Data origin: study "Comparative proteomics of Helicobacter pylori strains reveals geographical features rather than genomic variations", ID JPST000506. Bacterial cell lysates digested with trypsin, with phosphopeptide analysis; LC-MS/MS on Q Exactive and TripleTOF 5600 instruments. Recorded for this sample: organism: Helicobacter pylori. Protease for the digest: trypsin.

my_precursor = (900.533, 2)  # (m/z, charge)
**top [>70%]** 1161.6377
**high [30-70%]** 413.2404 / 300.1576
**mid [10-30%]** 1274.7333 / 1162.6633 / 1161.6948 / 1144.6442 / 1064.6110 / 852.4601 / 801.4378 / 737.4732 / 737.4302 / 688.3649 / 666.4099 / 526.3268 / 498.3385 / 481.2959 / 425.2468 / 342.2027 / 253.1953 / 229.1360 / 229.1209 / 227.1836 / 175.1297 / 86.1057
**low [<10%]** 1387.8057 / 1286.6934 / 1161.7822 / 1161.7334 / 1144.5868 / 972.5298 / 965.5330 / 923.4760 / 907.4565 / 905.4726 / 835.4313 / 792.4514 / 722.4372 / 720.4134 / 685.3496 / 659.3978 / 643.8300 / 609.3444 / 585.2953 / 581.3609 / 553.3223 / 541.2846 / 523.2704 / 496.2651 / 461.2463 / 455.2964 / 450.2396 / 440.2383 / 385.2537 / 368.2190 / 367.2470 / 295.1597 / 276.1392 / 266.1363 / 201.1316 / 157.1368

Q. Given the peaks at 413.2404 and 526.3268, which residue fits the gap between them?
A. Gap of 113.0864 observed, consistent with residue mass 113.0841 for leucine or isoleucine (L/I).

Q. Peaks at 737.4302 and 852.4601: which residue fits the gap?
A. The peaks are 115.0299 apart, matching aspartate (D) with residue mass 115.0269.

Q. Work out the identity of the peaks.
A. {"y4": 440.2383, "y5 +L": 553.3223, "y6 +L": 666.4099, "y7 +A": 737.4302, "y8 +D": 852.4601, "y10 +VI": 1064.6110, "y11 +P": 1161.6948, "y12 +L": 1274.7333, "b4": 413.2404, "b5 +L": 526.3268, "y7-NH3": 720.4134, "y8-NH3": 835.4313, "y11-NH3": 1144.6442, "internal ALD": 300.1576, "internal LDL": 342.2027}

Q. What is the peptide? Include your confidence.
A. IALDLLPVIDALLGAHR (very high)